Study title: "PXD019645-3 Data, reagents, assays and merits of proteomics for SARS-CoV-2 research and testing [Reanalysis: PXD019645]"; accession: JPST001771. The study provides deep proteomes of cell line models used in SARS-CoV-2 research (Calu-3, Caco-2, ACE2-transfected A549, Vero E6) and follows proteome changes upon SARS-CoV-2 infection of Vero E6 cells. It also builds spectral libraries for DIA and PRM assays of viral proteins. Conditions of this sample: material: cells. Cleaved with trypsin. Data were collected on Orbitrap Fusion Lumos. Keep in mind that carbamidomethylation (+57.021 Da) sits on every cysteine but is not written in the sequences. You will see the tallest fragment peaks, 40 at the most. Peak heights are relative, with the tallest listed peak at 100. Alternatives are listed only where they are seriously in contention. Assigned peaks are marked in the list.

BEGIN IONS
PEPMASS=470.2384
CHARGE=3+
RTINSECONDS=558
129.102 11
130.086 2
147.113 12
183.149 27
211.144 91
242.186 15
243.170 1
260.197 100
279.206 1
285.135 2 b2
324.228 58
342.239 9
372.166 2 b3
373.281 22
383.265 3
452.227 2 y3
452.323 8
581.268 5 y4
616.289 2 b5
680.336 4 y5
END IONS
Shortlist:
  FHSPFIVENYR | 0.90
PTMs: none; Chemical formula: C67H93N17O17; Calculated monoisotopic mass: 1407.6935 Da; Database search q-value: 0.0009; Observed mass: 1407.693 Da